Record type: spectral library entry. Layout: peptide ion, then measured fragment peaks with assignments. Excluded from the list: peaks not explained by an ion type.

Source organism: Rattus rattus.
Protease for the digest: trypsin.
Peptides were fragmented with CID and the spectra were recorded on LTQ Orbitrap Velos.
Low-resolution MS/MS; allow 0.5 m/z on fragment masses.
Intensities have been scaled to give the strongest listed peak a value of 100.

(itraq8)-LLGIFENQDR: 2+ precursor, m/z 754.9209
390.4   12.36 (a1)
418.4   75.93 (b1)
531.4   30.96 (b2)
532.3   26.64 (y4)
588.5   28.59 (b3)
589.5   9.20 (b3+i)
661.4   9.91 (y5)
701.6   20.78 (b4)
808.5   40.53 (y6)
809.4   12.15 (y6+i)
848.7   11.00 (b5)
921.5   16.59 (y7)
977.7   21.96 (b6)
978.6   100.00 (y8)
979.6   49.71 (y8+i)
1091.6   88.62 (y9)
1092.6   45.85 (y9+i)
1334.7   17.81 (b9)
1335.7   8.72 (b9+i)
Probability correct: 99%

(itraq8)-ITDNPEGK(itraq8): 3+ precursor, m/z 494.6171
359.0   46.66 (y4-H2O^2)
368.0   86.23 (y4^2)
375.0   6.09 (b4^2)
418.4   41.48 (b1)
419.4   6.13 (b1+i)
423.5   13.89 (b5^2)
451.4   12.41 (y1)
508.4   100.00 (y2)
509.4   14.27 (y2+i)
519.3   8.75 (b2)
619.4   15.16 (y3-H2O)
634.4   15.67 (b3)
635.4   3.20 (b3+i)
637.5   10.99 (y3)
716.5   3.50 (y4-H2O)
731.5   8.04 (b4-NH3)
734.5   7.59 (y4)
748.5   73.14 (b4)
749.5   36.84 (b4+i)
Probability correct: 99%